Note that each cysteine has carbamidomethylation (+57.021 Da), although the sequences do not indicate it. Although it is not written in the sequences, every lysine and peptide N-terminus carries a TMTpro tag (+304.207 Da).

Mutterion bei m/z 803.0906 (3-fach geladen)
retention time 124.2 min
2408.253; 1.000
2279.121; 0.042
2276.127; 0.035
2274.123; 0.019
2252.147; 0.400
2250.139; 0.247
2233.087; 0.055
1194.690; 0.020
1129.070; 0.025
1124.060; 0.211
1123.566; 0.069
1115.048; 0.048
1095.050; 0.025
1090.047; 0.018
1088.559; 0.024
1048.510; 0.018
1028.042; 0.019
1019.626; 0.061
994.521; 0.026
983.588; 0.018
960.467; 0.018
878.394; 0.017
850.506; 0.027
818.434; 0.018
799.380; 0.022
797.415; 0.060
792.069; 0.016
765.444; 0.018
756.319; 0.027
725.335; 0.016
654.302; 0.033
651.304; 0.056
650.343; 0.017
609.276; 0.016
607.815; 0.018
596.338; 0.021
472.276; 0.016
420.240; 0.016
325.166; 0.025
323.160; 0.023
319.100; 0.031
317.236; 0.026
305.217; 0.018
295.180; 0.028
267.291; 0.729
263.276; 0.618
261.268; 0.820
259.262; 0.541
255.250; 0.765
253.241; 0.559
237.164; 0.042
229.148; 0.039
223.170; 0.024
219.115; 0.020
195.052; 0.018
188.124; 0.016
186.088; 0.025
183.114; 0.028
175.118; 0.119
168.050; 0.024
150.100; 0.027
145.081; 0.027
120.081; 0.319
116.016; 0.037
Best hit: DCAFLSAFGDVSKPER (prob. 0.30)
Neutral mass: 2406.250 Da
What each peak is: {"175.118": "y1", "1019.626": "y6", "596.338": "y8(2+)", "994.521": "y15(2+)", "420.240": "b1", "651.304": "b3", "797.415": "p-17(3+)", "120.081": "immonium F", "305.217": "tag ion"}

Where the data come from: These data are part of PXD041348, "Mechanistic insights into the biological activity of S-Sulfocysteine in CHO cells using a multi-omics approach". The sample analysed here came from Cricetulus griseus. The sample: run type: fraction series; strain: CHO-K1 GS; material: cells; extract: tryptic peptides, high pH reversed-phase fraction; fraction: fraction 3. The proteins underwent trypsin digestion. Data acquired on timsTOF Pro.